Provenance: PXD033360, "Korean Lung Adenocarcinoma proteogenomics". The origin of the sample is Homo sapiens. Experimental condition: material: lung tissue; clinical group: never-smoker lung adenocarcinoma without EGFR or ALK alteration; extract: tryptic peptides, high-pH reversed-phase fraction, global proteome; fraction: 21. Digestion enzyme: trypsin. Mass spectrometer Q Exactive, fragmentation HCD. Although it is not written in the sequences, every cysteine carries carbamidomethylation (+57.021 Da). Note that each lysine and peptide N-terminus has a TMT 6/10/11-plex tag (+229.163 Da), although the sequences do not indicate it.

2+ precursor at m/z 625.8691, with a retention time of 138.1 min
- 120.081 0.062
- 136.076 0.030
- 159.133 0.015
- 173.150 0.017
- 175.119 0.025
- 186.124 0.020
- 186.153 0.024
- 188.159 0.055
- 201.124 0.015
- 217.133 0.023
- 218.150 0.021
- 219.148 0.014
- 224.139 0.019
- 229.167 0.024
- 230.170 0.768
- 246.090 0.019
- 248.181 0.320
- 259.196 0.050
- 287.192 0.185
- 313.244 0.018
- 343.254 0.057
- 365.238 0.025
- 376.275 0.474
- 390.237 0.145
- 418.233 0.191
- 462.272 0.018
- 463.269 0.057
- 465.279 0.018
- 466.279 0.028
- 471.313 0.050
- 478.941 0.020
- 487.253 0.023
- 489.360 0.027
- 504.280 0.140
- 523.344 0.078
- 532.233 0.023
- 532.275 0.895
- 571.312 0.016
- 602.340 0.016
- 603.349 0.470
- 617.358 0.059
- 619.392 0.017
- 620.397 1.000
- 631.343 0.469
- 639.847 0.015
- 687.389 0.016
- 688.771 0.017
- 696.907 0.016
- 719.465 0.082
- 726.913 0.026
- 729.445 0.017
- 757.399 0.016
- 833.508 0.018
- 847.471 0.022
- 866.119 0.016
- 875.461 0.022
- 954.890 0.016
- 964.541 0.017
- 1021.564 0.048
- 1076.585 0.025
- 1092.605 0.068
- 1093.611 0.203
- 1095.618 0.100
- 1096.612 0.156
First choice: GMNVPFK - 0.99
Formula: C52[13C]8H97N11[15N]2O13S
Theoretical neutral mass: 1249.7259 Da
Mass error: -1.8 ppm
Share of listed intensity explained: 74%
Cleavages seen: 6 of 6
Source protein: Ragulator complex protein LAMTOR4 (LAMTOR4, Q0VGL1)
Residues: 58-64
Species: Homo sapiens
Peaks accounted for: {"120.08": "immonium F", "230.17": "tag ion", "246.09": "int. MN", "259.20": "a1", "287.19": "b1", "376.28": "y1", "390.24": "a2", "418.23": "b2", "504.28": "a3", "523.34": "y2", "532.28": "b3", "603.35": "a4", "617.36": "p-NH3++", "620.40": "y3", "631.34": "b4", "719.47": "y4", "833.51": "y5", "847.47": "a6", "875.46": "b6", "964.54": "y6"}